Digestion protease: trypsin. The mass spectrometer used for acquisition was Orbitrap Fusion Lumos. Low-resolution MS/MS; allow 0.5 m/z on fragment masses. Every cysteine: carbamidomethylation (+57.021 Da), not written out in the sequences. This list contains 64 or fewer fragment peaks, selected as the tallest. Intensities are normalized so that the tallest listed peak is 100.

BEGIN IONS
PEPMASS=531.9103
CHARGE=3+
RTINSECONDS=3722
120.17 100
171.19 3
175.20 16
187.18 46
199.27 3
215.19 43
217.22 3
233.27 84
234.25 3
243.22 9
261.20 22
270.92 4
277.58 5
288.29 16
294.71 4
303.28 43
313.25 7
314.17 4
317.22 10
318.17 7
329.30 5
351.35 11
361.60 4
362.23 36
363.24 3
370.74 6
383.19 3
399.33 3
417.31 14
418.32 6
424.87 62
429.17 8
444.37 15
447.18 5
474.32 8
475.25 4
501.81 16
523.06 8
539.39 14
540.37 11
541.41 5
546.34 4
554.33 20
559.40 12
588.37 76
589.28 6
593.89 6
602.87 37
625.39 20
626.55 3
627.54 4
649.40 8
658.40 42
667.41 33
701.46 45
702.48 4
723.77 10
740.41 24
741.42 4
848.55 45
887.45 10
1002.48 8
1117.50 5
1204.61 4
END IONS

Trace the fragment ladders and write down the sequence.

The 3+ precursor ion, m/z 531.9103, has neutral mass 1592.709 Da.

Beginning at water plus a proton (19.018), read the y ions from the C-terminus:
y1 175.20: +156.18 = R
y2 288.29: +113.09 = L/I
y3 417.31: +129.02 = E
y4 554.33: +137.02 = H
y5 625.39: +71.06 = A
y6 740.41: +115.02 = D
y7 887.45: +147.04 = F
y8 1002.48: +115.03 = D
y9 1117.50: +115.02 = D
y10 1204.61: +87.11 = S
MH+ - last y ion: 389.11 = residues left unassigned

Partial sequence: <gap 389.11>SDDFDAHELR. L = Leu or Ile.

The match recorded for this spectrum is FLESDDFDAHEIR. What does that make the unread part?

The gap of 389.11 is FLE, calculated 389.195.
Total: 1592.711 Da calculated, 1592.709 Da from the precursor.

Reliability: 0.99
Interpreted peaks:
  175.20 y1
  288.29 y2
  417.31 y3
  554.33 y4
  625.39 y5
  313.25 y5^2+
  740.41 y6
  370.74 y6^2+
  887.45 y7
  444.37 y7^2+
  1002.48 y8
  501.81 y8^2+
  1117.50 y9
  559.40 y9^2+
  1204.61 y10
  602.87 y10^2+
  667.41 y11^2+
  723.77 y12^2+
  261.20 b2
  399.33 y3-H2O
  593.89 y10-H2O^2+
  658.40 y11-H2O^2+
  243.22 b2-H2O
  701.46 b12-H2O^2+
  233.27 a2
  362.23 a3
  120.17 immonium F
  626.55 y5 isotope
  741.42 y6 isotope